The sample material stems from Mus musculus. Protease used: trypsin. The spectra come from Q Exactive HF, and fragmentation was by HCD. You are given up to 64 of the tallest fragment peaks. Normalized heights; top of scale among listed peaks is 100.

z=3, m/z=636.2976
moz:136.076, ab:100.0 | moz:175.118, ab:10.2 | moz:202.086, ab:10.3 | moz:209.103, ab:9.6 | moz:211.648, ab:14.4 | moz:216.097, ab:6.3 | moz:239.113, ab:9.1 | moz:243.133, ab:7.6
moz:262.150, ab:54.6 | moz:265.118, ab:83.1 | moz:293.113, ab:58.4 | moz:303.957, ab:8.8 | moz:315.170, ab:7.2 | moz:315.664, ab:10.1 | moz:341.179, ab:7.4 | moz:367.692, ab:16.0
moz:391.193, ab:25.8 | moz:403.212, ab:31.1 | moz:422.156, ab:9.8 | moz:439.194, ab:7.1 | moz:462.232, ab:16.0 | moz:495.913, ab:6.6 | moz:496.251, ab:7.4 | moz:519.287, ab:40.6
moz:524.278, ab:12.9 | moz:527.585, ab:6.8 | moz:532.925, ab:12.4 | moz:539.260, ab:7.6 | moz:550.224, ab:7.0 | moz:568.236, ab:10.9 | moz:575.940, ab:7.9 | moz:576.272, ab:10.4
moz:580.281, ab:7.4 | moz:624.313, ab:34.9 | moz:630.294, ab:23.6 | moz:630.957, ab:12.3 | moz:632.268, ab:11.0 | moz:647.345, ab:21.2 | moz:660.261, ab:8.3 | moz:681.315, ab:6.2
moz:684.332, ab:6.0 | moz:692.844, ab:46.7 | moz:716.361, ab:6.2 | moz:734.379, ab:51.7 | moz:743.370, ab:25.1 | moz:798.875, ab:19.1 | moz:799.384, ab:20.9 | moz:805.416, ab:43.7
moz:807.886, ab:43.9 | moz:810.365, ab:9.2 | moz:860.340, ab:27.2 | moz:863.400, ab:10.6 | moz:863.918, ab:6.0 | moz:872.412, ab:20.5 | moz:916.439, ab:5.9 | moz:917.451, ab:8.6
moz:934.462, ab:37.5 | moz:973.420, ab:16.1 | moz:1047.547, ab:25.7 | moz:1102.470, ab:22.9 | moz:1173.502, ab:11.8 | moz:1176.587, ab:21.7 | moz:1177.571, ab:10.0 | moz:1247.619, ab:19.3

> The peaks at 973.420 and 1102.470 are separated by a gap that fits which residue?
The difference is 129.050, which corresponds to glutamate (E), residue mass 129.043.

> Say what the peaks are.
136.076 Imm-Y
175.118 y1
209.103 internal HA
216.097 internal SQ
239.113 internal TH
243.133 internal EL
262.150 y2
265.118 a2
293.113 b2
315.170 y5-H2O²⁺
315.664 y5-NH3²⁺
367.692 y6²⁺
391.193 y3
403.212 y7²⁺
422.156 b3
439.194 internal ETHA
495.913 y13³⁺
496.251 y13³⁺+i
519.287 y4
524.278 y9²⁺
580.281 y10-NH3²⁺
624.313 y11²⁺
630.294 parent-H2O³⁺
632.268 a5
647.345 y5
660.261 b5
684.332 y12-NH3²⁺
692.844 y12²⁺
716.361 y6-H2O
734.379 y6
743.370 y13²⁺
798.875 y14-H2O²⁺
799.384 y14-NH3²⁺
805.416 y7
807.886 y14²⁺
860.340 b7
863.400 y15-H2O²⁺
872.412 y15²⁺
916.439 y8-H2O
934.462 y8
973.420 b8
1047.547 y9
1102.470 b9
1173.502 b10
1176.587 y10
1247.619 y11

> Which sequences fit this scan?
YEETHAELEASQKESR
How sure: 0.99
Other possibilities: -